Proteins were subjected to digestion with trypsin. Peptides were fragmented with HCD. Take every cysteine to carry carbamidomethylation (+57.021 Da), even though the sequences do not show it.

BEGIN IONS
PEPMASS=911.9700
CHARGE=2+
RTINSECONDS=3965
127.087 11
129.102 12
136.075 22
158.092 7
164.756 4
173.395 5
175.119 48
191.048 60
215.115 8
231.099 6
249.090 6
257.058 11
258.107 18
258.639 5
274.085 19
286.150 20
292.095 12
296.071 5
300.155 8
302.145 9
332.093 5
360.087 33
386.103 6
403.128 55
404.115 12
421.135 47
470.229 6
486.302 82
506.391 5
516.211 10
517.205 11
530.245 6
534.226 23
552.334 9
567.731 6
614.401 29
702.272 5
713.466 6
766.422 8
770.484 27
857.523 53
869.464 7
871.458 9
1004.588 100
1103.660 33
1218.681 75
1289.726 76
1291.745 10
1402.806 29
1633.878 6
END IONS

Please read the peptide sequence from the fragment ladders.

The precursor is at m/z 911.9700, its charge is 2+, and its neutral mass is 1821.925 Da.

In the y series, reading runs from the C-terminus and begins at water plus a proton (19.018):
y1 175.119: +156.101 = R
y? 486.302: +311.183 = a gap (residues unknown)
y? 614.401: +128.099 = K
y? 713.466: +99.065 = V
y? 770.484: +57.018 = G
y? 857.523: +87.039 = S
y? 1004.588: +147.065 = F
y? 1103.660: +99.072 = V
y? 1218.681: +115.021 = D
y? 1289.726: +71.045 = A
y? 1402.806: +113.080 = L/I
Delta (MH+ - last y): 420.13 = a gap (residues unknown)

The b series is read from the N-terminus and starts from a proton (1.007):
b1 191.048: +190.041 = M(+15.99) with the terminal +43.01
b2 292.095: +101.047 = T
b3 421.135: +129.040 = E
b4 534.226: +113.091 = L/I

Partial sequence: (+43.01)-M(+15.99)TELADVFSGVK{311.183}R. L is written for L/I.

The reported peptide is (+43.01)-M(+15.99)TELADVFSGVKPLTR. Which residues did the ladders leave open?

The gap of 311.183 is PLT, calculated 311.185.
The whole peptide comes to 1821.929 Da, against 1821.925 measured.

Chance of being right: 0.99
Annotation: 158.092 (y1-17) | 175.119 (y1) | 191.048 (b1) | 231.099 (internal TE) | 274.085 (b2-18) | 292.095 (b2) | 300.155 (internal LAD) | 403.128 (b3-18) | 421.135 (b3) | 486.302 (y4) | 516.211 (b4-18) | 534.226 (b4) | 552.334 (y10^2) | 614.401 (y5) | 702.272 (b6-18) | 713.466 (y6) | 766.422 (y14^2) | 770.484 (y7) | 857.523 (y8) | 1004.588 (y9) | 1103.660 (y10) | 1218.681 (y11) | 1289.726 (y12) | 1402.806 (y13)